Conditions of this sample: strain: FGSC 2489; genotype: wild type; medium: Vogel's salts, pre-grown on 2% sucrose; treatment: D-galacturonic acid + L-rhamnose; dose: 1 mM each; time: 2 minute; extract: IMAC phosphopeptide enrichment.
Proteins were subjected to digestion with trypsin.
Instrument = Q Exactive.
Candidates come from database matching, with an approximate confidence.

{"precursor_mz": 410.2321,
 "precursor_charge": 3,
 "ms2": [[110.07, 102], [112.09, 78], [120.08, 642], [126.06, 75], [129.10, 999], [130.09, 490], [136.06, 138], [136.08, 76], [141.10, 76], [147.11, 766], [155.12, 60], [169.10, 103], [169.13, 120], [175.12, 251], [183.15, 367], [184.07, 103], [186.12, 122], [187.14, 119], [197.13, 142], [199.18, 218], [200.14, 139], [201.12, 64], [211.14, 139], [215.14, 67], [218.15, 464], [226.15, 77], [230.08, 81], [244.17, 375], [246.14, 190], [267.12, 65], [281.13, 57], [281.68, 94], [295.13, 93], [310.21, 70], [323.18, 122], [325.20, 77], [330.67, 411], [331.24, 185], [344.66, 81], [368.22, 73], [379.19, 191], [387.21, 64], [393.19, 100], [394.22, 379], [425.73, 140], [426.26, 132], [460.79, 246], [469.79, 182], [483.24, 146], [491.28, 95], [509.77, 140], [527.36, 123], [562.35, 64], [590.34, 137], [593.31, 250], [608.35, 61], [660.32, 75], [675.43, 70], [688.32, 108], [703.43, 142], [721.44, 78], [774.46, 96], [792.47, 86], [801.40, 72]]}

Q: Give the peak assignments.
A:
- imm. R-17, 112.09
- y1-18, 129.10
- y1-17, 130.09
- y1, 147.11
- a2, 183.15
- y2-18, 200.14
- y2-17, 201.12
- b2, 211.14
- y2, 218.15
- int. PVL, 310.21
- int. PAR, 325.20
- y3, 331.24
- y7^2, 425.73
- y9-98^2, 460.79
- y9^2, 509.77
- y5, 527.36
- int. PARS[Phospho]PV, 688.32

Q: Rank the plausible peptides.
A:
1) LPPARS[Phospho]PVLAK	99%

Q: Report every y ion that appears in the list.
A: y1, y2, y3, y5, y7 and y9.